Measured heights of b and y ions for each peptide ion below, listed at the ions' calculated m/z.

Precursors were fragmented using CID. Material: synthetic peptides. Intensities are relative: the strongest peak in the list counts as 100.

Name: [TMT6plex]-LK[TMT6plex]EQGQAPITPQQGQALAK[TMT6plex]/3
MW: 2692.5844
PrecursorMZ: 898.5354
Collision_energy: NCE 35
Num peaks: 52
343.25 5 b1
350.76 2 b2++
376.28 61 y1
415.28 7 b3++
447.31 39 y2
472.79 7 y7++
479.31 7 b4++
507.82 5 b5++
536.82 7 y8++
560.40 32 y3
571.85 39 b6++
585.35 46 y9++
607.37 71 b7++
631.43 37 y4
655.90 29 b8++
692.41 5 y11++
700.51 17 b2
712.44 56 b9++
740.94 61 y12++
759.49 22 y5
762.96 15 b10++
776.46 32 y13++
811.49 20 b11++
816.51 71 y6
829.55 12 b3
840.49 17 y14++
869.00 37 y15++
875.52 24 b12++
933.03 7 y16++
939.55 29 b13++
944.57 32 y7
957.61 5 b4
968.06 15 b14++
997.55 5 y17++
1014.63 7 b5
1032.09 34 b15++
1067.60 27 b16++
1072.63 10 y8
1124.15 7 b17++
1142.69 27 b6
1159.67 29 b18++
1169.68 100 y9
1176.18 7 y18++
1213.73 49 b7
1270.73 34 y10
1310.78 7 b8
1383.82 5 y11
1423.87 29 b9
1480.87 22 y12
1524.92 44 b10
1551.91 5 y13
1621.97 15 b11

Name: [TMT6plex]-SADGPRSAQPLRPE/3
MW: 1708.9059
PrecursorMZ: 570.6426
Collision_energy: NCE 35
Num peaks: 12
245.11 2 y2
388.24 1 b2
405.73 2 y7++
407.22 2 b6++
503.27 45 b3
527.29 3 y9++
550.29 11 b9++
560.29 2 b4
604.33 100 y11++
611.35 4 y5
655.36 3 b11++
897.48 2 y8

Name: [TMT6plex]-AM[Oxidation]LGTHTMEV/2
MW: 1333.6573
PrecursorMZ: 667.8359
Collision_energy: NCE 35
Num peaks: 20
247.13 1 y2
301.21 1 b1
359.17 1 y6++
378.17 2 y3
428.73 7 b6++
448.24 2 b2
479.22 30 y4
517.74 3 y9++
544.78 19 b8++
561.33 3 b3
609.30 100 b9++
616.28 6 y5
618.35 26 b4
719.40 4 b5
774.35 2 y7
856.45 6 b6
887.43 1 y8
957.50 4 b7
1034.46 1 y9
1088.54 1 b8

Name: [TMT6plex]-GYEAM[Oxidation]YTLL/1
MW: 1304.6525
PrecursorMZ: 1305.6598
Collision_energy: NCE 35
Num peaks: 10
450.26 4 b2
579.30 25 b3
650.33 26 b4
727.37 2 y6
797.37 32 b5
856.41 2 y7
960.43 51 b6
1019.48 3 y8
1061.48 65 b7
1174.57 100 b8

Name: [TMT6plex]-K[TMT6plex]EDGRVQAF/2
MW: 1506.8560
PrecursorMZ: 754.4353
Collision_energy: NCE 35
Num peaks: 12
522.81 12 b5++
572.35 5 b6++
587.43 8 b1
620.35 1 y5
636.38 26 b7++
671.90 14 b8++
677.37 100 y6
716.47 11 b2
792.40 9 y7
831.50 97 b3
888.52 1 b4
921.44 4 y8

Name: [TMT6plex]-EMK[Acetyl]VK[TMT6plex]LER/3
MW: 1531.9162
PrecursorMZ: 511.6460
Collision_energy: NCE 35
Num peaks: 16
175.12 16 y1
304.16 1 y2
330.68 3 b3++
359.21 9 b1
387.76 2 y4++
417.25 3 y3
437.29 3 y5++
490.25 10 b2
522.34 3 y6++
558.85 65 b5++
587.86 24 y7++
615.39 31 b6++
660.36 11 b3
679.91 100 b7++
759.43 4 b4
774.50 1 y4

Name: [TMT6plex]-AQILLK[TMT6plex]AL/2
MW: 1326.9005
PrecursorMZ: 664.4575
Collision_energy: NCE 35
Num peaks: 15
301.21 10 b1
337.24 4 y4++
429.27 18 b2
450.33 1 y6++
514.36 18 y7++
542.35 30 b3
560.40 16 y3
563.39 78 b6++
598.91 100 b7++
655.43 47 b4
673.48 16 y4
768.52 16 b5
786.57 24 y5
899.65 13 y6
1027.71 10 y7